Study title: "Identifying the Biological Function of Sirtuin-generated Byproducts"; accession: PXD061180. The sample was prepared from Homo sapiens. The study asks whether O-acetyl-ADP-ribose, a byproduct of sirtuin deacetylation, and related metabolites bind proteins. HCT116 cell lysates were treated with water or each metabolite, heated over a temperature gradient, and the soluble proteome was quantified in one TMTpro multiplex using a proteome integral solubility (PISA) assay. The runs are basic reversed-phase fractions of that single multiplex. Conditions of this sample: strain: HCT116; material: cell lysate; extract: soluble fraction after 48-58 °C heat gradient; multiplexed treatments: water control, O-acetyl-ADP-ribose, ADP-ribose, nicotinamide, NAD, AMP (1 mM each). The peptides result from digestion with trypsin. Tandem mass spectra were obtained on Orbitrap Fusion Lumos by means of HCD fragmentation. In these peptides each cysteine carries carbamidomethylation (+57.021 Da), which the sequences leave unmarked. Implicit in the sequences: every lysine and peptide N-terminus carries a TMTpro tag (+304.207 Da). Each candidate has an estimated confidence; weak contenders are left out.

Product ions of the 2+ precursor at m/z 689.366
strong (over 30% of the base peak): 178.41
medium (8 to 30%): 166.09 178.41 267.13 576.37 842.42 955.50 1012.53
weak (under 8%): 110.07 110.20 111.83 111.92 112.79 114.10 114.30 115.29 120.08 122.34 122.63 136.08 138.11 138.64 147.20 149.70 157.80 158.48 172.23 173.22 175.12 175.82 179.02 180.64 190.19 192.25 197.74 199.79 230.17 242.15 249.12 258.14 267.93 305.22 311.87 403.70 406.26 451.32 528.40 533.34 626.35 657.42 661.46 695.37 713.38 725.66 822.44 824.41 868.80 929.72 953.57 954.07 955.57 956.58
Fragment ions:
- 120.08: immonium F
- 166.09: y1
- 249.12: y2-H2O
- 258.14: int(GVT)
- 267.13: y2
- 305.22: cleaved tag
- 626.35: b3
- 695.37: b4-H2O
- 713.38: b4
- 824.41: b5-H2O
- 842.42: b5
- 955.50: b6
- 1012.53: b7
Possible identities:
1. SFSSELGVTF | 0.99
Formula: C57[13C]7H97N11[15N]2O20
Monoisotopic mass: 1376.7148 Da
Intensity explained: 30%
From protein: Fanconi anemia group J protein (BRIP1, Q9BX63)
Residues: 622-631
Protein's organism: Homo sapiens
Measured neutral mass: 1376.717 Da
Termini: one end was not made by the enzyme